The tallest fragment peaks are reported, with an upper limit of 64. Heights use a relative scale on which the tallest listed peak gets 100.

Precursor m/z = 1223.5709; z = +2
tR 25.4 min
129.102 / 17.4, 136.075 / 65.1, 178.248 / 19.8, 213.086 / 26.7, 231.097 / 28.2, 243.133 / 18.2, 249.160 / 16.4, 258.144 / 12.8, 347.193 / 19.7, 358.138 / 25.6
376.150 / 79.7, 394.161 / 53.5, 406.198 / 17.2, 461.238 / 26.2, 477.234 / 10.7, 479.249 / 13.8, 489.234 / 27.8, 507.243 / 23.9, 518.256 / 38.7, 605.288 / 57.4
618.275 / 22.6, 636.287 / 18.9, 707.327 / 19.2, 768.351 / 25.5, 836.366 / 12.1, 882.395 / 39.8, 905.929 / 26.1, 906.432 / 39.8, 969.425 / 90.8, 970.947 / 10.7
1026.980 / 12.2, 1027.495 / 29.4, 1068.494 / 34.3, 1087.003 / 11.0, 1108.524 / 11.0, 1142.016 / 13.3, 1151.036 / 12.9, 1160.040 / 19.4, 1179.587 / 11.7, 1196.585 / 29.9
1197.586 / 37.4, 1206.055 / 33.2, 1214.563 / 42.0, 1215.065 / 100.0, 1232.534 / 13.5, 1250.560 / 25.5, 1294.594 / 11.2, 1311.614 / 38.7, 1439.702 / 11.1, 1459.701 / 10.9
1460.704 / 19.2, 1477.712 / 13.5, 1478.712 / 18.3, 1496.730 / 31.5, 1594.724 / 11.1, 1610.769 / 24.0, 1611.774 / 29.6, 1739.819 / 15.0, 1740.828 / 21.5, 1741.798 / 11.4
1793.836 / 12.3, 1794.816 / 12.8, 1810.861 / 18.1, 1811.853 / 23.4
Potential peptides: {"ETYLEAENGKDKVSNYSGNAEK": "99%"}
Elemental formula: C103H160N28O41 | Mass error: -1.0 ppm | Share of listed intensity explained: 85% | Cleavages seen: 18 of 21 | Observed mass: 2445.127 Da | Residues whose order the peaks leave open: E1-T2, A20-K22
Peak annotations:
129.10	y1-H2O
136.08	immonium Y
213.09	b2-H2O
231.10	b2
243.13	int(LE)
258.14	y2-H2O
347.19	y3
376.15	b3-H2O
394.16	b3
406.20	int(YLE)
461.24	y4
477.23	int(YLEA)
479.25	a4
489.23	b4-H2O
507.24	b4
518.26	y5
605.29	y6
618.28	b5-H2O
636.29	b5
707.33	b6
768.35	y7
836.37	b7
882.40	y8
905.93	y17++
906.43	y17++ 13C
969.43	y9
1068.49	y10
1108.52	y20++
1196.59	y11
1197.59	y11 13C
1214.56	precursor-H2O++
1215.07	precursor-NH3++
1232.53	b11-H2O
1250.56	b11
1294.59	y12-NH3
1311.61	y12
1439.70	y13
1459.70	b13-H2O
1460.70	b13-H2O 13C
1477.71	b13
1478.71	y14-H2O
1496.73	y14
1610.77	y15
1611.77	y15 13C
1739.82	y16
1740.83	y16 13C
1793.84	y17-NH3
1810.86	y17
1811.85	y17 13C

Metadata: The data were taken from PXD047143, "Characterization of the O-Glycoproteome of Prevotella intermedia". Sample: Prevotella intermedia ATCC 25611 = DSM 20706. Experimental condition: strain: ATCC 25611. Protein digestion was performed with trypsin. The instrument was Orbitrap Fusion Lumos.